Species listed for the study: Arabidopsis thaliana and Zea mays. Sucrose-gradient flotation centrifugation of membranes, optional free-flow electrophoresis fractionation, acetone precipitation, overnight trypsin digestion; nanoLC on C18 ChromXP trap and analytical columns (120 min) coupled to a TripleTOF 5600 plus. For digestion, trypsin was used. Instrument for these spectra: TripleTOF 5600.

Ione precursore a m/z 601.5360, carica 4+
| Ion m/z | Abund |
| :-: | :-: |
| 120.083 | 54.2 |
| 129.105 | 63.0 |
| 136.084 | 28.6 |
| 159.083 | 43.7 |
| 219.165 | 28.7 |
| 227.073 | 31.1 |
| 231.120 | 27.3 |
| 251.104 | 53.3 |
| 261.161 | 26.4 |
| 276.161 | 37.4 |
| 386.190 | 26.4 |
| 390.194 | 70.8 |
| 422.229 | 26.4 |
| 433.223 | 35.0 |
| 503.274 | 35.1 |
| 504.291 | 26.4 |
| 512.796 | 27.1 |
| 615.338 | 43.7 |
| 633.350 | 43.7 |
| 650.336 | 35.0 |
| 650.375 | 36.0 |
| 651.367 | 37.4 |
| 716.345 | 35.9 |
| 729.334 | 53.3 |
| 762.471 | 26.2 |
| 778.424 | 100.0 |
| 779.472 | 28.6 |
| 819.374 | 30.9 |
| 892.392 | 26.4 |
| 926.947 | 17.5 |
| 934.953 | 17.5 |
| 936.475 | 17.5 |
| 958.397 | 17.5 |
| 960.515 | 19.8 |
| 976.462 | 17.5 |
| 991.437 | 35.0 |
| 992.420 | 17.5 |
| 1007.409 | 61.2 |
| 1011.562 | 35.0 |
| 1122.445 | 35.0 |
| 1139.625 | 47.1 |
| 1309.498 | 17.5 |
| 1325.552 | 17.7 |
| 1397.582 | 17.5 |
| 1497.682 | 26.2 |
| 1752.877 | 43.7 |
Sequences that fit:
1) AGEDYDGGRDLDDFVKFINEK	90%
Mods: none
Precursor error: +5.1 ppm
Cleavages seen: 8 of 20
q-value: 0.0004
Neutral mass: 2402.115 Da
What each peak is:
- 120.08: immonium F
- 276.16: y2
- 390.19: y3
- 503.27: y4
- 504.29: y8-NH3++
- 512.80: y8++
- 650.34: y5
- 778.42: y6
- 1139.63: y9
- 1752.88: y15